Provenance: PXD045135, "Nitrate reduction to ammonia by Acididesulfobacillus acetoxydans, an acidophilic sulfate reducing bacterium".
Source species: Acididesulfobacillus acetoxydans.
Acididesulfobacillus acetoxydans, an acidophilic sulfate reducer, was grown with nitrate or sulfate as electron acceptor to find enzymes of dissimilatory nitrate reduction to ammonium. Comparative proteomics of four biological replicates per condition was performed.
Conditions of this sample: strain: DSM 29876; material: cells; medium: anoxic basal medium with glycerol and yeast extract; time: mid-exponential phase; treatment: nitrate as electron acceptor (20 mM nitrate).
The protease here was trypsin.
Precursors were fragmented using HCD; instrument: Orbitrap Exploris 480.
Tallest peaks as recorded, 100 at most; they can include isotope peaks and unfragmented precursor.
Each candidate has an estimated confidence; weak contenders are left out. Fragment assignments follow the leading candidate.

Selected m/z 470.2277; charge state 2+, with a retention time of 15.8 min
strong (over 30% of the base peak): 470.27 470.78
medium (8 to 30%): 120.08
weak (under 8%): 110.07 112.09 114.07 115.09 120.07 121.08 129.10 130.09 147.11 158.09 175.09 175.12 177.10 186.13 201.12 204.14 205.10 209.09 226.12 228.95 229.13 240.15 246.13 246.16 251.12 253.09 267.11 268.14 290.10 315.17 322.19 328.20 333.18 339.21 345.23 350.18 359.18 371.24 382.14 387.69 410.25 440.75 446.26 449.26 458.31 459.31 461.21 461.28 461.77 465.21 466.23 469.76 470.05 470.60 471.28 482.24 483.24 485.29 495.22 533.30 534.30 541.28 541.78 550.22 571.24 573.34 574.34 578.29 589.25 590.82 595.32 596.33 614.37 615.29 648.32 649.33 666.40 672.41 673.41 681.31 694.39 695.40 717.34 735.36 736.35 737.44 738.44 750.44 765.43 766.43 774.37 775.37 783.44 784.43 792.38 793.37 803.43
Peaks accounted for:
147.11: y1 +K
204.14: y2 +G
333.18: y3 +E
446.26: y4 +L
533.30: y5 +S
648.32: y6 +D
735.36: y7 +S
792.38: y8 +G
205.10: b2 +FG
129.10: y1-H2O
130.09: y1-NH3
186.13: y2-H2O
315.17: y3-H2O
717.34: y7-H2O
359.18: y7-H2O^2
774.37: y8-H2O
387.69: y8-H2O^2
177.10: a2
290.10: internal SDS
120.08: imm(F)
121.08: imm(F)+i
534.30: y5+i
649.33: y6+i
736.35: y7+i
775.37: y8-H2O+i
793.37: y8+i
First choice: FGSDSLEGK
Est. probability: 0.99
Formula: C40H62N10O16 | Theoretical neutral mass: 938.4345 Da | Share of listed intensity explained: 20% | Backbone bonds with an ion: 8 of 8 | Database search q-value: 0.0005 | Protein match: Leucine dehydrogenase (DEACI_2530, A0A8S0WGR4) | Protein's organism: Acididesulfobacillus acetoxydans | Measured neutral mass: 938.441 Da